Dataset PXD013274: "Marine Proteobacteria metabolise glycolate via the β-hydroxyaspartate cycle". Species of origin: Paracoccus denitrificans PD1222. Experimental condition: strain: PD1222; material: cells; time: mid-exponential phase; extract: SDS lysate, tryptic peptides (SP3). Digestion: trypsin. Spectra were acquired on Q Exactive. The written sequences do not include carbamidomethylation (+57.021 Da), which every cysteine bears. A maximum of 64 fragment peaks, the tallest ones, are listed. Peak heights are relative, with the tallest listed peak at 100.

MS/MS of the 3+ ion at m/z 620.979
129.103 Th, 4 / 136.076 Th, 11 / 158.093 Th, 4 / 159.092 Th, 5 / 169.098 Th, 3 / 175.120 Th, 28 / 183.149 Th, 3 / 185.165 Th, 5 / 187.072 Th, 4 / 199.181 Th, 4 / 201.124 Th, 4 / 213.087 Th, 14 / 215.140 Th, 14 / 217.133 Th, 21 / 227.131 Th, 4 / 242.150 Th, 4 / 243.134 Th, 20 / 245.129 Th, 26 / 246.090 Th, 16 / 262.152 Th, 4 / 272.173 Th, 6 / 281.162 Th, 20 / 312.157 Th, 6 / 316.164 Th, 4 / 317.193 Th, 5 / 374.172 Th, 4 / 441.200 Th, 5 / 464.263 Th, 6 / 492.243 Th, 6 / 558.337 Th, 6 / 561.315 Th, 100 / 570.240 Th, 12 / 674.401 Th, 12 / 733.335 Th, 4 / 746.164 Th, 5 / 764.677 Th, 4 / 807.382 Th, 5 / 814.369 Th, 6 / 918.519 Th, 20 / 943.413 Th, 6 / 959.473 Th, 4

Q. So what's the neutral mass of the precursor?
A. Mass (neutral) 1859.915 Da, computed as (m/z − 1.00728) × 3.

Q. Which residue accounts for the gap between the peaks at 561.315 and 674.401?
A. Gap: 113.086 | Match: leucine or isoleucine (L/I) | Residue mass: 113.084

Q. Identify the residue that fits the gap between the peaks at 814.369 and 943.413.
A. Spacing 129.044 -> glutamate (E), residue mass 129.043.

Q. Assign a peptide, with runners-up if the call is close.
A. IEMPDVEEPFIPFAAR
Confidence: confident

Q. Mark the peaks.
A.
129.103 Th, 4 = n/a / 136.076 Th, 11 = n/a / 158.093 Th, 4 = y1-NH3 / 159.092 Th, 5 = n/a / 169.098 Th, 3 = n/a / 175.120 Th, 28 = y1 / 183.149 Th, 3 = n/a / 185.165 Th, 5 = n/a / 187.072 Th, 4 = n/a / 199.181 Th, 4 = n/a / 201.124 Th, 4 = n/a / 213.087 Th, 14 = internal-PD / 215.140 Th, 14 = a2 / 217.133 Th, 21 = internal-PF-CO / 227.131 Th, 4 = n/a / 242.150 Th, 4 = n/a / 243.134 Th, 20 = b2 / 245.129 Th, 26 = internal-PF / 246.090 Th, 16 = n/a / 262.152 Th, 4 = n/a / 272.173 Th, 6 = n/a / 281.162 Th, 20 = y5(2+) / 312.157 Th, 6 = internal-PDV / 316.164 Th, 4 = internal-PFA / 317.193 Th, 5 = y3 / 374.172 Th, 4 = b3 / 441.200 Th, 5 = internal-PDVE / 464.263 Th, 6 = y4 / 492.243 Th, 6 = n/a / 558.337 Th, 6 = n/a / 561.315 Th, 100 = y5 / 570.240 Th, 12 = internal-PDVEE / 674.401 Th, 12 = y6 / 733.335 Th, 4 = n/a / 746.164 Th, 5 = n/a / 764.677 Th, 4 = n/a / 807.382 Th, 5 = n/a / 814.369 Th, 6 = b7 / 918.519 Th, 20 = y8 / 943.413 Th, 6 = b8 / 959.473 Th, 4 = n/a

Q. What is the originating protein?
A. AAA ATPase (Pden_3625, A1B848), residues 399 to 414.